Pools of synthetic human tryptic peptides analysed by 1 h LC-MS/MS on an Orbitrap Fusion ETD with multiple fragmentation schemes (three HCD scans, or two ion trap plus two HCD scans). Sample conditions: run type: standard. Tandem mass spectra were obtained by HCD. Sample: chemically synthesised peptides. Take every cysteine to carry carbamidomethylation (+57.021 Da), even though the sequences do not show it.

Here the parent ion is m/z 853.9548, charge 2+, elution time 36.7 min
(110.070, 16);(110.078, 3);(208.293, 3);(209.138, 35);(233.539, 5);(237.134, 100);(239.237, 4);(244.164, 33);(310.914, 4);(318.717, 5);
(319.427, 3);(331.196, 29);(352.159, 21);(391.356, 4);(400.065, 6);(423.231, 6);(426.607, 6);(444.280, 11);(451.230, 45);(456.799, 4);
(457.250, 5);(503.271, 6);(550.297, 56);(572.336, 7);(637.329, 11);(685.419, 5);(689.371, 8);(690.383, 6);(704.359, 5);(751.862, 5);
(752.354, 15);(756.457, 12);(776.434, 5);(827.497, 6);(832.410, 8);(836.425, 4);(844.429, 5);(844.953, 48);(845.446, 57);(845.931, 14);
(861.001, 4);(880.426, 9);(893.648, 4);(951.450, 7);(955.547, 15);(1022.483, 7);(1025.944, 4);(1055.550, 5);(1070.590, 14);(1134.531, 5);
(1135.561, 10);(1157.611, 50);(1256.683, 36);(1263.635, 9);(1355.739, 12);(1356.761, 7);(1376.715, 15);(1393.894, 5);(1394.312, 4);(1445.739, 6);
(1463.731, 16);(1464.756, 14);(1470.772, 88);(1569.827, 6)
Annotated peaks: immonium H (110.07) | a2 (209.14) | b2 (237.13) | y2 (244.16) | y3 (331.20) | b3 (352.16) | a4 (423.23) | y4 (444.28) | b4 (451.23) | b5 (550.30) | y5 (572.34) | b6 (637.33) | y6 (685.42) | b7 (752.35) | y7 (756.46) | y8 (827.50) | precursor-H2O^2+ (844.95) | precursor-NH3^2+ (845.45) | b8 (880.43) | b9 (951.45) | y9 (955.55) | b10 (1022.48) | y10 (1070.59) | b11 (1135.56) | y11 (1157.61) | y12 (1256.68) | b12 (1263.64) | y13 (1355.74) | b13 (1376.72) | b14-H2O (1445.74) | b14 (1463.73) | y14 (1470.77) | y15 (1569.83)
Assignment: HVDVVSDQAALQLSPK, probability 99%
Modified residues: none
Elemental formula: C74H123N21O25
Cleavages seen: 14 of 15
Residues the ladder does not order: P15-K16